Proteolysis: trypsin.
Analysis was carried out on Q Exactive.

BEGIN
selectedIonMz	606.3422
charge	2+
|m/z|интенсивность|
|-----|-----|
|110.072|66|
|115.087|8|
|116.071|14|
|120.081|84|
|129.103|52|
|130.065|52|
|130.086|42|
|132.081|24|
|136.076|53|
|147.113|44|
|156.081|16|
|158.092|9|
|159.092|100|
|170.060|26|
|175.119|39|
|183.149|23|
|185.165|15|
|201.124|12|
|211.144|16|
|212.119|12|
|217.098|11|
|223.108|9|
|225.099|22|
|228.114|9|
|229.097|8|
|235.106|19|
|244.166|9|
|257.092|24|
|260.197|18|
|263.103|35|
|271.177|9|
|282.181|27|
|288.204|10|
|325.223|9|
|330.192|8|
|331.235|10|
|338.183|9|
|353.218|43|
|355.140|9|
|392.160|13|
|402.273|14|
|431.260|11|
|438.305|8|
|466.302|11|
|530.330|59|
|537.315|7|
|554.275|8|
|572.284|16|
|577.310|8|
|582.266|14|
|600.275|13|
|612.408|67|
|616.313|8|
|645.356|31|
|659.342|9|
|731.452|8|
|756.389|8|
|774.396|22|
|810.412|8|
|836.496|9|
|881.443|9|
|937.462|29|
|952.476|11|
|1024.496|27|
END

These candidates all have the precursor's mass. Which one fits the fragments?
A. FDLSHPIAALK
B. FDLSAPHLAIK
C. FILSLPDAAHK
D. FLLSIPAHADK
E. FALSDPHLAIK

Choice A (FDLSHPIAALK). Totals of matched b and y ions: 11 for A, 7 for B, 1 for C, 1 for D and 5 for E.

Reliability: 99%
Ion assignments:
110.072 immonium H
120.081 immonium F
129.103 y(1)-H2O
130.086 y(1)-NH3
147.113 y(1)
235.106 a(2)
260.197 y(2)
263.103 b(2)
282.181 int. PIA
331.235 y(3)
338.183 int. LSH
353.218 int. PIAA
402.273 y(4)
466.302 int. PIAAL
572.284 a(5)
582.266 b(5)-H2O
600.275 b(5)
612.408 y(6)
810.412 b(7)
836.496 y(8)
881.443 b(8)
952.476 b(9)